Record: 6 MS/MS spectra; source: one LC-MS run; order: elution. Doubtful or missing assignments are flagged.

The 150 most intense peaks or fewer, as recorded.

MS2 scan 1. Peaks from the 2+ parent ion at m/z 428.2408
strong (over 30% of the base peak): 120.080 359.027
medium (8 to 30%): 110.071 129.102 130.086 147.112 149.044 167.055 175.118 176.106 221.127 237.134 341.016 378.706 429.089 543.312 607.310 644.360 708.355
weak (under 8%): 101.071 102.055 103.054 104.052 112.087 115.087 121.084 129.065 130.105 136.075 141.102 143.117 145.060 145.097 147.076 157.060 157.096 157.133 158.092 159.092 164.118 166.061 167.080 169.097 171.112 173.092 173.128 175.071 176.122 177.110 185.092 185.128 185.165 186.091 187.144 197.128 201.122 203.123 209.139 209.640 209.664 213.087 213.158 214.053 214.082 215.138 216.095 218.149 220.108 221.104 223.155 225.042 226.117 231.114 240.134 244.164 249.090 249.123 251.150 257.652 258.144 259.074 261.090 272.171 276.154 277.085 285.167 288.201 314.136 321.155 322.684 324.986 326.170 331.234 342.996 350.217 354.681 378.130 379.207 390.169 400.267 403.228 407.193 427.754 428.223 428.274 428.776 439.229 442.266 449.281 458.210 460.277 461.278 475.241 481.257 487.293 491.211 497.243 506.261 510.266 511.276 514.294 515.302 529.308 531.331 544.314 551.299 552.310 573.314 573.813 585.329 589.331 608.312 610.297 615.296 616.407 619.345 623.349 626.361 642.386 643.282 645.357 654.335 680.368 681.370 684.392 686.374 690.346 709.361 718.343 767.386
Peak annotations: 147.112 (y1 +K), 276.154 (y2 +E), 407.193 (y3 +M), 506.261 (y4 +V), 619.345 (y5 +L), 378.706 (y6++ +H), 237.134 (b2 +VH), 350.217 (b3 +L), 449.281 (b4 +V), 129.102 (y1-H2O), 130.086 (y1-NH3), 258.144 (y2-H2O), 390.169 (y3-NH3), 209.139 (a2), 102.055 (imm. E), 104.052 (imm. M), 110.071 (imm. H), 130.105 (y1-H2O isotope), 379.207 (y6++ isotope)
Likeliest peptide: VHLVMEK
Assignment confidence: fairly high
Chemical formula: C38H66N10O10S; Bond coverage: 6 of 6; Source protein: Phytanoyl-CoA dioxygenase, peroxisomal (Phyh, O35386); Neutral mass: 854.467 Da
Likely co-fragmented peptide: FTM[+15.9949]ELAK/2 at m/z 428.22, with 218.149 (y2), 249.123 (b2), 331.234 (y3), 460.277 (y4), 607.310 (y5), 708.355 (y6)

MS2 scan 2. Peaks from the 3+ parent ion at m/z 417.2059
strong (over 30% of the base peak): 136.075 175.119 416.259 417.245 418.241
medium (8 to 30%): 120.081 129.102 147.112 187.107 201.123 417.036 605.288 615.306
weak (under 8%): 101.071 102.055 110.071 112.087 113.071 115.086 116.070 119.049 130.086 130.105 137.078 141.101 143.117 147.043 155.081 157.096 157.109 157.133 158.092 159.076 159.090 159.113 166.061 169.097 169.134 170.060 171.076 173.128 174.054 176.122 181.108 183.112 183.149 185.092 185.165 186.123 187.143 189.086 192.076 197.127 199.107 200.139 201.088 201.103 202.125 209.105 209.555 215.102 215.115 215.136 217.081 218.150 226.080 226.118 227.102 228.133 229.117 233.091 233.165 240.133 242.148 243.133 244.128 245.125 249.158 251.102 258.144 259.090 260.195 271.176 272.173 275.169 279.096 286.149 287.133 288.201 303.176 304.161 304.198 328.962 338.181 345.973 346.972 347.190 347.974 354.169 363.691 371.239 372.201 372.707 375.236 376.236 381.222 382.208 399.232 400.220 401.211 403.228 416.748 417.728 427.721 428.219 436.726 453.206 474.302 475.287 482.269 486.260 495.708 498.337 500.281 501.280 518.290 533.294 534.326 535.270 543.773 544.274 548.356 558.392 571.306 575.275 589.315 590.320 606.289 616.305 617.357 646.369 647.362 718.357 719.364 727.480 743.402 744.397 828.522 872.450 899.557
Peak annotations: 175.119 (y1 +R), 371.239 (y3 +PV), 186.123 (y3++), 500.281 (y4 +E), 615.306 (y5 +D), 743.402 (y6 +K), 372.201 (y6++), 872.450 (y7 +E), 436.726 (y7++), 486.260 (y8++ +V), 543.773 (y9++ +D), 279.096 (b2 +YD), 157.109 (y1-H2O), 158.092 (y1-NH3), 482.269 (y4-H2O), 363.691 (y6-NH3++), 427.721 (y7-H2O++), 251.102 (a2), 102.055 (imm. E), 112.087 (imm. R-NH3), 136.075 (imm. Y), 137.078 (imm. Y isotope), 176.122 (y1 isotope), 372.707 (y6++ isotope), 428.219 (y7-H2O++ isotope), 501.280 (y4 isotope), 544.274 (y9++ isotope), 616.305 (y5 isotope)
Likeliest peptide: YDVEKDEPVR
Assignment confidence: high
Chemical formula: C54H84N14O20; Bond coverage: 8 of 9; Source protein: Long-chain fatty acid transport protein 2 (Slc27a2, O35488); Neutral mass: 1248.596 Da

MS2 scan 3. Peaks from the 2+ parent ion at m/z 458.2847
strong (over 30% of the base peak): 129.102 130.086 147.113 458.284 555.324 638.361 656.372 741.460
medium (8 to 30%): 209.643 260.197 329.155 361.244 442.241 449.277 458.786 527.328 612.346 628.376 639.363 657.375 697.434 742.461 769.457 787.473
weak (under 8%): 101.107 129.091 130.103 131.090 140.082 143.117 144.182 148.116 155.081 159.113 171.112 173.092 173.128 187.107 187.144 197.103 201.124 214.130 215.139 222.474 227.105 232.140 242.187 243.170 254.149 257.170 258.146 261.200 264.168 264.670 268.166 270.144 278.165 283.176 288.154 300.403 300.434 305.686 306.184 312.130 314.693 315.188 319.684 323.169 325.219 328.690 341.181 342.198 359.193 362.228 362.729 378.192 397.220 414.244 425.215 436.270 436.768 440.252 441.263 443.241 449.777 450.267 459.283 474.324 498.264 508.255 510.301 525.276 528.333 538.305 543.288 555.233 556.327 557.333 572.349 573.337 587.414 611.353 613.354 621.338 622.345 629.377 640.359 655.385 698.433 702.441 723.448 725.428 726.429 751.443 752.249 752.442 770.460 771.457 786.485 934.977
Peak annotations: 147.113 (y1 +K), 260.197 (y2 +L), 361.244 (y3 +T), 474.324 (y4 +L), 587.414 (y5 +L), 702.441 (y6 +D), 214.130 (b2 +GR), 329.155 (b3 +D), 442.241 (b4 +L), 555.324 (b5 +L), 278.165 (b5++), 656.372 (b6 +T), 328.690 (b6++), 769.457 (b7 +L), 129.102 (y1-H2O), 130.086 (y1-NH3), 242.187 (y2-H2O), 243.170 (y2-NH3), 197.103 (b2-NH3), 312.130 (b3-NH3), 425.215 (b4-NH3), 638.361 (b6-H2O), 319.684 (b6-H2O++), 751.443 (b7-H2O), 414.244 (a4), 527.328 (a5), 628.376 (a6), 741.460 (a7), 449.277 (p-H2O++), 458.284 (p++), 187.144 (internal LT-CO), 215.139 (internal LT), 101.107 (imm. K), 131.090 (y1-NH3 isotope), 148.116 (y1 isotope), 261.200 (y2 isotope), 443.241 (b4 isotope), 449.777 (p-H2O++ isotope), 458.786 (p++ isotope), 459.283 (p++ 2nd isotope), 528.333 (a5 isotope), 556.327 (b5 isotope), 557.333 (b5 2nd isotope), 629.377 (a6 isotope), 639.363 (b6-H2O isotope), 657.375 (b6 isotope), 742.461 (a7 isotope), 752.442 (b7-H2O isotope), 770.460 (b7 isotope), 771.457 (b7 2nd isotope)
Likeliest peptide: GRDLLTLK
Assignment confidence: high
Chemical formula: C40H74N12O12; Bond coverage: 6 of 7; Source protein: Ornithine transcarbamylase, mitochondrial (Otc, P11725); Neutral mass: 914.555 Da

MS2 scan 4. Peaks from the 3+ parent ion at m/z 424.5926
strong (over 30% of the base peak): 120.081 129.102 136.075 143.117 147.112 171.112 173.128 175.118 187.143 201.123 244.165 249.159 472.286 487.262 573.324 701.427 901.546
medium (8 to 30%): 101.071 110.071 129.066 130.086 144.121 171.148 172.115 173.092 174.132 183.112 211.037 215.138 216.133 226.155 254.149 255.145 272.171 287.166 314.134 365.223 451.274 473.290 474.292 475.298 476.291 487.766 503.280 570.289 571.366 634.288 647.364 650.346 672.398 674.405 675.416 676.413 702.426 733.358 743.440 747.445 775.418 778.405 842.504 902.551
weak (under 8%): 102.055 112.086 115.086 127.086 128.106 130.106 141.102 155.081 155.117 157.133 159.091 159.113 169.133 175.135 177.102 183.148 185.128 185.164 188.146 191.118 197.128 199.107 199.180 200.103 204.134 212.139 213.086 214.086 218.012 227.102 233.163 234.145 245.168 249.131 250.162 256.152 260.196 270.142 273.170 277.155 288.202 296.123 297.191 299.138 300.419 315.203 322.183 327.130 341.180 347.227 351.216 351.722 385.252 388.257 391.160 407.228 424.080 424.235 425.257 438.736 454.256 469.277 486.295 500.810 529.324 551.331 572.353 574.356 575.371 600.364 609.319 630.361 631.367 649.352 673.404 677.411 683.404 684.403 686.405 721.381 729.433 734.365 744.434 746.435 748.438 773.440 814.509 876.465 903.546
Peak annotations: 175.118 (y1 +R), 288.202 (y2 +L), 571.366 (y5 +PVS), 672.398 (y6 +T), 773.440 (y7 +T), 216.133 (b2 +KS), 315.203 (b3 +V), 600.364 (b6 +LAT), 701.427 (b7 +T), 351.216 (b7++), 199.107 (b2-NH3), 297.191 (b3-H2O), 683.404 (b7-H2O), 684.403 (b7-NH3), 112.086 (imm. R-NH3), 351.722 (b7++ isotope), 673.404 (y6 isotope), 702.426 (b7 isotope)
Likeliest peptide: KSVLATTPVSLR
Assignment confidence: fairly high
Could also be: KSVLATTVPSLR (very low)
These differ by one swap of neighbours.
Chemical formula: C56H102N16O17; Bond coverage: 7 of 11; Source protein: Transmembrane protein 132E (Tmem132e, Q6IEE6); Neutral mass: 1270.756 Da

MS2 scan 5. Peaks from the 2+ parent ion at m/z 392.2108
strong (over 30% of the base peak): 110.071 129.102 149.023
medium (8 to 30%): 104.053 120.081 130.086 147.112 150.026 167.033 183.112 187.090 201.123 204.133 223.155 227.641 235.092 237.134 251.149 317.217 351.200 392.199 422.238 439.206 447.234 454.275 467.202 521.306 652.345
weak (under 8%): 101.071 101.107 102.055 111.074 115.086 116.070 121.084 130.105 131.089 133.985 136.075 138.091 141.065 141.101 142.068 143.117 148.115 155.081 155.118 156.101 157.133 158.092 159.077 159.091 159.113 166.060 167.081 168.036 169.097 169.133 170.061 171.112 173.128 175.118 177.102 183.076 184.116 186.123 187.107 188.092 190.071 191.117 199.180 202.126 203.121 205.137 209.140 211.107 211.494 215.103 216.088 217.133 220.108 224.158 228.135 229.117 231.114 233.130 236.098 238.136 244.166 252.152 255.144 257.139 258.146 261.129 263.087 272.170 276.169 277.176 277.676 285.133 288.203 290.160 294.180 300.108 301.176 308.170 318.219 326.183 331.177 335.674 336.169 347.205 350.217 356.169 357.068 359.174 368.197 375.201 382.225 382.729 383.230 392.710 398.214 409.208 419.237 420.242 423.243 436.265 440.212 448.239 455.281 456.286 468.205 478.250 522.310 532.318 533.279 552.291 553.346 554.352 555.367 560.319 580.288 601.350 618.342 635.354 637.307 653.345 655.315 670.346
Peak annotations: 147.112 (y1 +K), 204.133 (y2 +G), 398.214 (y4 +GH), 655.315 (y6 +EQ), 258.146 (b2 +KE), 580.288 (b5 +QGH), 637.307 (b6 +G), 129.102 (y1-H2O), 130.086 (y1-NH3), 186.123 (y2-H2O), 187.107 (y2-NH3), 368.197 (b3-H2O), 101.107 (a1), 552.291 (a5), 101.071 (imm. Q), 102.055 (imm. E), 110.071 (imm. H), 111.074 (imm. H isotope), 130.105 (y1-H2O isotope), 131.089 (y1-NH3 isotope), 148.115 (y1 isotope), 205.137 (y2 isotope)
Likeliest peptide: KEQGHGK
Assignment confidence: medium
Neutral mass: 782.407 Da
Likely co-fragmented peptide: MMVAGFK/2 at m/z 392.20, with 263.087 (b2), 294.180 (y2), 351.200 (y3), 422.238 (y4), 521.306 (y5), 652.345 (y6)

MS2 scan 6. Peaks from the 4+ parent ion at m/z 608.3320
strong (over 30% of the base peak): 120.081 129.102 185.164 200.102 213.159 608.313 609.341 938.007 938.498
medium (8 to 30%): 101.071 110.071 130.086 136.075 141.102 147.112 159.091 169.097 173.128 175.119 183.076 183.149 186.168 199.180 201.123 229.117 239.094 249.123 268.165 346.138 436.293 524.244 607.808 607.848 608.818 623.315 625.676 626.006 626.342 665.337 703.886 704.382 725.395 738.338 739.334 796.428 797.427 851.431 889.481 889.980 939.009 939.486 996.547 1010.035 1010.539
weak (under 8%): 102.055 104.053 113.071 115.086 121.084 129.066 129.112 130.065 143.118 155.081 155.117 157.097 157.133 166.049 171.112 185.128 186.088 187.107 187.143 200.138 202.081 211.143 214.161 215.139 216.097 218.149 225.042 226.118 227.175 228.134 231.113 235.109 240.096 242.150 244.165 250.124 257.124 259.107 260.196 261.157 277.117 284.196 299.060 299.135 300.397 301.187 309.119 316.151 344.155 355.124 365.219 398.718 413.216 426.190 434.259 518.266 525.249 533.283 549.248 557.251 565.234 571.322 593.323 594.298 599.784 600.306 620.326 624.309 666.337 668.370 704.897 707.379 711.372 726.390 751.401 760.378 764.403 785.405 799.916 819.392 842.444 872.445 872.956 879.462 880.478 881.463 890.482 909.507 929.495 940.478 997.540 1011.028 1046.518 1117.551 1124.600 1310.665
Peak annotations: 260.196 (y2 +KL), 434.259 (y4 +SS), 571.322 (y5 +H), 668.370 (y6 +P), 725.395 (y7 +G), 796.428 (y8 +A), 398.718 (y8++), 909.507 (y9 +L), 996.547 (y10 +S), 1124.600 (y11 +Q), 889.481 (y16++), 593.323 (y16+++), 938.007 (y17++ +P), 625.676 (y17+++), 1010.035 (y19++ +GS), 213.159 (b2 +LV), 284.196 (b3 +A), 707.379 (y7-H2O), 880.478 (y16-H2O++), 929.495 (y17-NH3++), 185.164 (a2), 226.118 (internal AGP), 242.150 (internal LAG), 257.124 (internal AQG), 344.155 (internal AQGS), 436.293 (internal PPLK), 101.071 (imm. Q), 102.055 (imm. E), 110.071 (imm. H), 159.091 (imm. W), 186.168 (a2 isotope), 214.161 (b2 isotope), 626.006 (y17+++ isotope), 626.342 (y17+++ 2nd isotope), 797.427 (y8 isotope), 889.980 (y16++ isotope), 890.482 (y16++ 2nd isotope), 1010.539 (y19++ isotope)
Likeliest peptide: LVAQGSPPLKEWQSLAGPHSSKL
Assignment confidence: high
Chemical formula: C110H176N30O32; Bond coverage: 14 of 22; Source protein: Peroxisomal bifunctional enzyme (Ehhadh, Q9DBM2); Neutral mass: 2429.299 Da

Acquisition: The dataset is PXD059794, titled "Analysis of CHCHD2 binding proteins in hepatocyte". The biological source of the sample is Mus musculus. Conditions of this sample: material: primary hepatocytes; genotype: overexpression of human CHCHD2 (adenovirus); extract: co-immunoprecipitation eluate. The peptides come from proteins digested with trypsin. MS/MS acquired on Q Exactive HF.